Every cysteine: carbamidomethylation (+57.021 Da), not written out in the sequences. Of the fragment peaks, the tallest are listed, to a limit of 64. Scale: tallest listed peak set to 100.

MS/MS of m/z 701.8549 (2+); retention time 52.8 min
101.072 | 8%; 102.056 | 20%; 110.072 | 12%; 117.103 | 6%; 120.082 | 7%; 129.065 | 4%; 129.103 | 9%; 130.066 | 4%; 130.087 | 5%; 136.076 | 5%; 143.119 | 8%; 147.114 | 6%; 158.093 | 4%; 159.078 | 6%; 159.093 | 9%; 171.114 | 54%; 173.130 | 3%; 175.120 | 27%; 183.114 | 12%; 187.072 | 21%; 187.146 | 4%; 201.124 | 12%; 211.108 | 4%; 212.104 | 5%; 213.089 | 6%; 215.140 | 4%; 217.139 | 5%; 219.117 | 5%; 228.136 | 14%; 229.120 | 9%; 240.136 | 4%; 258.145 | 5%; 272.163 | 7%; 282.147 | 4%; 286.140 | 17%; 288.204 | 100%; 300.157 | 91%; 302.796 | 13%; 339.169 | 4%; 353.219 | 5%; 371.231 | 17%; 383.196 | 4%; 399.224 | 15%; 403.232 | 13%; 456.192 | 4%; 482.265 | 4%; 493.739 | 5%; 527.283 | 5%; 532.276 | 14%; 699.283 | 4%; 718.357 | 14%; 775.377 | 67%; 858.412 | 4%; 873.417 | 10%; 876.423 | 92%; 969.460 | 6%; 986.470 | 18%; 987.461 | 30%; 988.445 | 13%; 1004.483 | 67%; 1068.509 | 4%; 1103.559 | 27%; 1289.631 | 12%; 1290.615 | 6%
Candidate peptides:
* LGEVQTGWEDLR | 0.99
PTMs: none | Elemental formula: C61H95N17O21 | Monoisotopic mass: 1401.6888 Da | Error: +4.6 ppm | Cleavages seen: 11 of 11 | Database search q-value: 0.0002 | Protein match: Spectrin beta chain, non-erythrocytic 2 (Sptbn2, Q9QWN8) | Measured neutral mass: 1401.695 Da
Peak assignments: 175.120 = y1 | 288.204 = y2 | 403.232 = y3 | 532.276 = y4 | 718.357 = y5 | 775.377 = y6 | 876.423 = y7 | 1004.483 = y8 | 1103.559 = y9 | 1289.631 = y11 | 171.114 = b2 | 300.157 = b3 | 399.224 = b4 | 527.283 = b5 | 158.093 = y1-NH3 | 858.412 = y7-H2O | 986.470 = y8-H2O | 987.461 = y8-NH3 | 493.739 = y8-H2O++ | 282.147 = b3-H2O | 143.119 = a2 | 272.163 = a3 | 371.231 = a4 | 159.078 = int TG | 187.072 = int GE | 201.124 = int EV-CO | 211.108 = int EV-H2O | 228.136 = int VQ | 229.120 = int EV | 286.140 = int GEV | 101.072 = imm(Q) | 102.056 = imm(E) | 159.093 = imm(W)

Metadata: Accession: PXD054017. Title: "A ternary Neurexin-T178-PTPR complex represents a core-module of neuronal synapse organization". Species listed for the study: Mus musculus and Rattus norvegicus. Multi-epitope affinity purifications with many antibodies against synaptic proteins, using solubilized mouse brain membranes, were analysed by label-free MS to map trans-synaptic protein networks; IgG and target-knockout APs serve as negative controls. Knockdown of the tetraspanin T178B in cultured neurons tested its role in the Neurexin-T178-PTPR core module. The digesting enzyme was trypsin. Fragmentation: HCD.